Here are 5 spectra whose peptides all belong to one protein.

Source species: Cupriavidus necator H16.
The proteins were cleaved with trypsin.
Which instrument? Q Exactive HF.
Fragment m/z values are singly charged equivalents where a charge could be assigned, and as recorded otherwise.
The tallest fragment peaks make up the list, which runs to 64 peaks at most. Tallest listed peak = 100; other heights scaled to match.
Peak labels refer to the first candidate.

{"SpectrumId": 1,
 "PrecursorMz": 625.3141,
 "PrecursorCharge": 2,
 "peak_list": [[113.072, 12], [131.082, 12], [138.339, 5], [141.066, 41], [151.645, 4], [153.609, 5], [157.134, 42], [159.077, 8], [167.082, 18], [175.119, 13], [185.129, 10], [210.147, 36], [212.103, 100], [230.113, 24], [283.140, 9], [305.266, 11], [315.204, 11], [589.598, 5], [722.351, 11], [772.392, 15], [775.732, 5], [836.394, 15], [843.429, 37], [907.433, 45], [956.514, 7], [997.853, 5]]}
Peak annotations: 175.119 y1, 722.351 y6, 836.394 y7, 907.433 y8, 159.077 b2, 230.113 b3, 772.392 y7-CH4SO, 843.429 y8-CH4SO, 956.514 y9-CH4SO, 141.066 b2-H2O, 212.103 b3-H2O, 131.082 a2, 157.134 internal-AI-CO, 185.129 internal-AI
Suggested sequence: GTAIANGM(ox)ELTR
Estimated confidence: 0.99

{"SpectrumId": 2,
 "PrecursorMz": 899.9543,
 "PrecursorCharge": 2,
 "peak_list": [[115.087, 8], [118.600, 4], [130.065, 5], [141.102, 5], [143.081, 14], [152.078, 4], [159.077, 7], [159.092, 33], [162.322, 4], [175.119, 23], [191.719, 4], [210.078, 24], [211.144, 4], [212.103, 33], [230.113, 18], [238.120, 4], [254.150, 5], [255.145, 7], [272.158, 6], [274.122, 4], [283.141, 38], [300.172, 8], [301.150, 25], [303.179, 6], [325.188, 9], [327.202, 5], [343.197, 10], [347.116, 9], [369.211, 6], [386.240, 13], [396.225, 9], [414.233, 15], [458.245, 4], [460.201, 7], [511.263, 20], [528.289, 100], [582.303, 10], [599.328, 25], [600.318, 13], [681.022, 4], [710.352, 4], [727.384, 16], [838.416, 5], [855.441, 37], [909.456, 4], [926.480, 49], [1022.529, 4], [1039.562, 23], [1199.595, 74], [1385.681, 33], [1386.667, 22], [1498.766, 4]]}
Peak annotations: 175.119 y1, 303.179 y2, 528.289 y4, 599.328 y5, 727.384 y6, 855.441 y7, 926.480 y8, 1039.562 y9, 1199.595 y10, 1385.681 y11, 1498.766 y12, 143.081 b2, 230.113 b3, 301.150 b4, 414.233 b5, 600.318 b6, 511.263 y4-NH3, 710.352 y6-NH3, 838.416 y7-NH3, 909.456 y8-NH3, 1022.529 y9-NH3, 212.103 b3-H2O, 283.141 b4-H2O, 396.225 b5-H2O, 582.303 b6-H2O, 115.087 a2, 386.240 a5, 159.077 internal-AS, 254.150 internal-SAL-H2O, 272.158 internal-SAL, 274.122 internal-C(cam)L, 300.172 internal-LW, 343.197 internal-ASAL, 347.116 internal-WC(cam), 460.201 internal-LWC(cam), 159.092 immonium W
Suggested sequence: AASALWC(cam)LAQQAPQQR
Estimated confidence: 0.99

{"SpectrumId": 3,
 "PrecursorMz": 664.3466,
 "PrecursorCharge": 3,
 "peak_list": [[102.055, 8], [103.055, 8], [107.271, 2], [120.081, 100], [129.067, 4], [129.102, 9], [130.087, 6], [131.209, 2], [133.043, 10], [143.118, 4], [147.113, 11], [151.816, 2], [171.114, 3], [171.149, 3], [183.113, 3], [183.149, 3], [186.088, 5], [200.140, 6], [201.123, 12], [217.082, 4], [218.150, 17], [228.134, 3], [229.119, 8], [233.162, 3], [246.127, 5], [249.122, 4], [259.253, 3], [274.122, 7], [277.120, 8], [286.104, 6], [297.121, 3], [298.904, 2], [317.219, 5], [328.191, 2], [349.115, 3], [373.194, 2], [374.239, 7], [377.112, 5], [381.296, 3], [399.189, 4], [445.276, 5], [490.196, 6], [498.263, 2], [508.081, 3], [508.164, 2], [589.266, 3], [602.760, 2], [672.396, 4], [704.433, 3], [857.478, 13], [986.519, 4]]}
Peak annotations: 147.113 y1, 218.150 y2, 317.219 y3, 374.239 y4, 445.276 y5, 672.396 y7, 857.478 y9, 986.519 y10, 217.082 b2, 377.112 b3, 490.196 b4, 589.266 b5, 129.102 y1-H2O, 130.087 y1-NH3, 200.140 y2-H2O, 201.123 y2-NH3, 328.191 y7-NH3++, 349.115 a3, 129.067 internal-AG, 143.118 internal-GL-CO, 171.114 internal-GL, 186.088 internal-GQ, 228.134 internal-NL, 246.127 internal-C(cam)L-CO, 249.122 internal-FE-CO, 274.122 internal-C(cam)L, 277.120 internal-FE, 102.055 immonium E, 120.081 immonium F, 133.043 immonium C(cam)
Suggested sequence: TDC(cam)LVVGLFEGQNLAGVAK
Estimated confidence: 0.99

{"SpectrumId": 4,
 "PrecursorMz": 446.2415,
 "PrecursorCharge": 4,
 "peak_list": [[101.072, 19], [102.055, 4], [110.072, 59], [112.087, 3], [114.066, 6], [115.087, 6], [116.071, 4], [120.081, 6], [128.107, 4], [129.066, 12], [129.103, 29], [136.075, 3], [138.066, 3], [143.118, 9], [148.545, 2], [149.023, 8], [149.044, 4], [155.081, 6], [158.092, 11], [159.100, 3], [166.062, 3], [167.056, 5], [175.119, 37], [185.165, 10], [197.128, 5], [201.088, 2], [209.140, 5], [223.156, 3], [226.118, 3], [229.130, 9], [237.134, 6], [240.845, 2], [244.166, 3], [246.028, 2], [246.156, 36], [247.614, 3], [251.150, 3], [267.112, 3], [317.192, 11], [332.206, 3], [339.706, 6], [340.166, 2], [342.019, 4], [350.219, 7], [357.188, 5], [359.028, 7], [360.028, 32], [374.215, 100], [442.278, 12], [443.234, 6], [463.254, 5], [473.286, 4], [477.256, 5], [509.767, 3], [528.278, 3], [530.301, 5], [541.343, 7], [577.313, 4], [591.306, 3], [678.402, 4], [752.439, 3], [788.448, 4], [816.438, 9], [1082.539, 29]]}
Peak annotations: 175.119 y1, 246.156 y2, 317.192 y3, 159.100 y3++, 374.215 y4, 473.286 y5, 530.301 y6, 158.092 b3++, 443.234 b4, 816.438 b7, 477.256 b8++, 1082.539 b9, 591.306 b10++, 229.130 y2-NH3, 357.188 y4-NH3, 752.439 b7-CH4SO, 788.448 a7, 129.066 internal-AG, 223.156 internal-LH-CO, 251.150 internal-LH, 101.072 immonium Q, 102.055 immonium E, 110.072 immonium H, 112.087 immonium R-NH3
Suggested sequence: RGTQLM(ox)LHEVAGVGAAR
Estimated confidence: 0.99

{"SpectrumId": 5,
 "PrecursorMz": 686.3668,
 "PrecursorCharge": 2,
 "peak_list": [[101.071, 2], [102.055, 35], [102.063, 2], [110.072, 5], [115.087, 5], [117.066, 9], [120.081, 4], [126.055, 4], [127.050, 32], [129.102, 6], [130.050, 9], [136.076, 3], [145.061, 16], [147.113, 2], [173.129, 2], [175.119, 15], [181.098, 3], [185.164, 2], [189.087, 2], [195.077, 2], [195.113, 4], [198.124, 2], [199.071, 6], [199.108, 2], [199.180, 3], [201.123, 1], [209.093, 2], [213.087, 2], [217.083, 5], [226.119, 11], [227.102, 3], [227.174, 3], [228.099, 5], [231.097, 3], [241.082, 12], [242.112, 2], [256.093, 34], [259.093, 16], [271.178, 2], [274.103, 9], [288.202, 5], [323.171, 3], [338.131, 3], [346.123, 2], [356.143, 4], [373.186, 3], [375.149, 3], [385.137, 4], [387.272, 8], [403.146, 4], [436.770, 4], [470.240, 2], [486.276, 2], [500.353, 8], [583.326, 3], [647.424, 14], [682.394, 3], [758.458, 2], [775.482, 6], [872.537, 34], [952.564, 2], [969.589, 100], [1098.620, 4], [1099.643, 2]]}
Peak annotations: 175.119 y1, 288.202 y2, 387.272 y3, 500.353 y4, 647.424 y5, 775.482 y6, 872.537 y7, 436.770 y7++, 969.589 y8, 1098.620 y9, 145.061 b2, 274.103 b3, 403.146 b4, 271.178 y2-NH3, 758.458 y6-NH3, 952.564 y8-NH3, 127.050 b2-H2O, 256.093 b3-H2O, 385.137 b4-H2O, 117.066 a2, 375.149 a4, 189.087 internal-SE-CO, 195.113 internal-PP, 198.124 internal-PQ-CO, 199.071 internal-SE-H2O, 199.108 internal-EP-CO, 209.093 internal-EP-H2O, 217.083 internal-SE, 226.119 internal-PQ, 227.102 internal-EP, 231.097 internal-EE-CO, 241.082 internal-EE-H2O, 259.093 internal-EE, 323.171 internal-PPQ, 346.123 internal-SEE, 356.143 internal-EEP, 373.186 internal-PQF, 470.240 internal-PPQF, 583.326 internal-PPQFI, 682.394 internal-PPQFIV, 101.071 immonium Q, 102.055 immonium E, 120.081 immonium F
Suggested sequence: GSEEPPQFIVLR
Estimated confidence: 0.99

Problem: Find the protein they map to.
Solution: Probable cytosol aminopeptidase (pepA, Q0K7F5).

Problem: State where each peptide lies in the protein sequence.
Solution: TDCLVVGLFEGQNLAGVAK (23-41), RGTQLMLHEVAGVGAAR (64-80), AASALWCLAQQAPQQR (113-128), GTAIANGMELTR (194-205), GSEEPPQFIVLR (257-268).

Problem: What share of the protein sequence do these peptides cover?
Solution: Out of 512 residues, 76; that is 15%.